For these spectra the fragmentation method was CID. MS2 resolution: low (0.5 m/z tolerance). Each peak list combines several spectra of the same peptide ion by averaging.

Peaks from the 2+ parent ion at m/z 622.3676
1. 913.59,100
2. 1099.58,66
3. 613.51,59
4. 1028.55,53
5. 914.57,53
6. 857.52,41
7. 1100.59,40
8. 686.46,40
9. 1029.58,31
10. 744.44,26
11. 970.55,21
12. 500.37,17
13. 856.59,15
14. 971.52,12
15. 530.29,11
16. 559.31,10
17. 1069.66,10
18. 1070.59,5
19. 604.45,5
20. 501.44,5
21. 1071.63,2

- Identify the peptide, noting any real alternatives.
  [+144.1021]-ADGGLWLLVR - 0.99

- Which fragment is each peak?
  y(4) at 500.37 | y(4) isotope at 501.44 | a(5) at 530.29 | p-H2O(2+) at 613.51 | y(5) at 686.46 | b(6) at 744.44 | y(7) at 856.59 | b(7) at 857.52 | y(8) at 913.59 | y(8) isotope at 914.57 | b(8) at 970.55 | b(8) isotope at 971.52 | y(9) at 1028.55 | y(9) isotope at 1029.58 | b(9) at 1069.66 | b(9) isotope at 1070.59

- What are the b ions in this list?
  b6, b7, b8 and b9.